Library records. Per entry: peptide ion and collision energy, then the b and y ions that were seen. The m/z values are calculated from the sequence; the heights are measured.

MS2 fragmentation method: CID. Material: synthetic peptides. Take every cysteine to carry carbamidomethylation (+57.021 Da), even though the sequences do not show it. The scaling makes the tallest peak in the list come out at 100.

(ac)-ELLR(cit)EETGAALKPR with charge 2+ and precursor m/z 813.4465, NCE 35
272.172 ... 28.0 "y2"; 285.145 ... 24.0 "b2"; 398.229 ... 32.0 "b3"; 400.267 ... 35.0 "y3"; 407.251 ... 2.0 "y8++"
471.772 ... 2.0 "y9++"; 486.238 ... 1.0 "b8++"; 513.351 ... 24.0 "y4"; 521.756 ... 1.0 "b9++"; 536.293 ... 12.0 "y10++"
555.314 ... 3.0 "b4"; 557.275 ... 2.0 "b10++"; 584.388 ... 28.0 "y5"; 613.817 ... 2.0 "b11++"; 614.836 ... 5.0 "y11++"
655.425 ... 11.0 "y6"; 671.378 ... 11.0 "y12++"; 677.864 ... 2.0 "b12++"; 684.356 ... 6.0 "b5"; 712.446 ... 36.0 "y7"
726.391 ... 5.0 "b13++"; 727.920 ... 32.0 "y13++"; 914.447 ... 4.0 "b7"; 942.537 ... 37.0 "y9"; 971.468 ... 2.0 "b8"
1042.505 ... 24.0 "b9"; 1071.579 ... 100.0 "y10"; 1113.542 ... 33.0 "b10"; 1226.626 ... 5.0 "b11"; 1228.664 ... 11.0 "y11"
1341.749 ... 2.0 "y12"

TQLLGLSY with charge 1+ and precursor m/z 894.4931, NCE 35
269.113 ... 1.0 "y2"; 343.198 ... 10.0 "b3"; 382.197 ... 2.0 "y3"; 439.219 ... 2.0 "y4"; 456.282 ... 15.0 "b4"
513.303 ... 15.0 "b5"; 552.303 ... 18.0 "y5"; 626.387 ... 100.0 "b6"; 665.387 ... 34.0 "y6"; 713.419 ... 85.0 "b7"

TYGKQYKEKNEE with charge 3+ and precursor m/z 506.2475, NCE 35
265.118 ... 5.0 "b2"; 391.146 ... 1.0 "y3"; 470.225 ... 1.0 "y7++"; 519.241 ... 1.0 "y4"; 534.254 ... 2.0 "y8++"
563.798 ... 3.0 "b9++"; 578.293 ... 1.0 "b5"; 598.301 ... 3.0 "y9++"; 620.820 ... 2.0 "b10++"; 626.812 ... 100.0 "y10++"
648.284 ... 6.0 "y5"; 685.341 ... 7.0 "b11++"; 708.344 ... 11.0 "y11++"

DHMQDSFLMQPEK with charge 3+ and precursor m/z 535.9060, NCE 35
251.137 ... 2.0 "y4++"; 276.155 ... 2.0 "y2"; 314.113 ... 1.0 "b5++"; 316.657 ... 16.0 "y5++"; 357.629 ... 15.0 "b6++"
373.208 ... 77.0 "y3"; 431.163 ... 25.0 "b7++"; 446.733 ... 24.0 "y7++"; 487.705 ... 99.0 "b8++"; 490.250 ... 4.0 "y8++"
501.267 ... 35.0 "y4"; 512.192 ... 4.0 "b4"; 547.763 ... 7.0 "y9++"; 553.226 ... 31.0 "b9++"; 617.255 ... 40.0 "b10++"
627.219 ... 5.0 "b5"; 632.307 ... 100.0 "y5"; 665.781 ... 5.0 "b11++"; 714.251 ... 17.0 "b6"; 730.303 ... 34.0 "b12++"
745.391 ... 48.0 "y6"; 861.320 ... 51.0 "b7"; 892.460 ... 7.0 "y7"; 974.404 ... 16.0 "b8"; 1105.444 ... 1.0 "b9"
1233.503 ... 2.0 "b10"

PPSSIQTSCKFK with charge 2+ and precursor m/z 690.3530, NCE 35
282.145 ... 6.2 "b3"; 294.181 ... 13.8 "y2"; 369.177 ... 6.2 "b4"; 422.276 ... 4.6 "y3"; 449.726 ... 1.5 "y7++"
482.261 ... 6.2 "b5"; 506.268 ... 1.5 "y8++"; 543.766 ... 3.1 "b10++"; 549.784 ... 4.6 "y9++"; 582.307 ... 7.7 "y4"
593.300 ... 18.5 "y10++"; 610.320 ... 12.3 "b6"; 617.300 ... 66.2 "b11++"; 641.827 ... 100.0 "y11++"; 669.339 ... 13.8 "y5"
711.367 ... 6.2 "b7"; 770.387 ... 16.9 "y6"; 798.399 ... 6.2 "b8"; 898.445 ... 15.4 "y7"; 958.430 ... 9.2 "b9"
1011.529 ... 6.2 "y8"; 1086.525 ... 40.0 "b10"; 1098.561 ... 7.7 "y9"; 1185.593 ... 10.8 "y10"; 1233.593 ... 10.8 "b11"
1282.646 ... 7.7 "y11"

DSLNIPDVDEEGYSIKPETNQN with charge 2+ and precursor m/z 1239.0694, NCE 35
430.193 ... 9.0 "b4"; 476.210 ... 2.0 "y4"; 543.277 ... 32.0 "b5"; 640.330 ... 1.0 "b6"; 702.305 ... 43.0 "y6"
812.360 ... 6.0 "y14++"; 830.400 ... 76.0 "y7"; 854.425 ... 12.0 "b8"; 943.484 ... 10.0 "y8"; 967.934 ... 100.0 "y17++"
969.452 ... 25.0 "b9"; 1024.476 ... 36.0 "y18++"; 1030.516 ... 52.0 "y9"; 1081.498 ... 17.0 "y19++"; 1098.495 ... 5.0 "b10"
1109.013 ... 2.0 "b20++"; 1138.040 ... 7.0 "y20++"; 1173.043 ... 29.0 "b21++"; 1181.556 ... 6.0 "y21++"; 1193.580 ... 7.0 "y10"
1227.538 ... 2.0 "b11"; 1250.601 ... 13.0 "y11"; 1284.559 ... 2.0 "b12"; 1379.644 ... 10.0 "y12"; 1447.622 ... 21.0 "b13"
1508.686 ... 13.0 "y13"; 1534.654 ... 4.0 "b14"; 1623.713 ... 25.0 "y14"; 1647.738 ... 21.0 "b15"; 1722.782 ... 6.0 "y15"
1775.833 ... 11.0 "b16"; 1837.809 ... 2.0 "y16"; 1934.861 ... 94.0 "y17"

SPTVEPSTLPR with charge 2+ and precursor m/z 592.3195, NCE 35
185.092 ... 3.0 "b2"; 272.172 ... 8.0 "y2"; 286.140 ... 4.0 "b3"; 335.698 ... 3.0 "y6++"; 385.208 ... 18.0 "b4"
449.753 ... 1.0 "y8++"; 486.303 ... 8.0 "y4"; 500.277 ... 10.0 "y9++"; 514.251 ... 40.0 "b5"; 548.803 ... 8.0 "y10++"
573.336 ... 3.0 "y5"; 670.388 ... 100.0 "y6"; 698.336 ... 3.0 "b7"; 799.383 ... 60.0 "b8"; 898.499 ... 13.0 "y8"
912.467 ... 6.0 "b9"; 999.547 ... 10.0 "y9"; 1009.520 ... 1.0 "b10"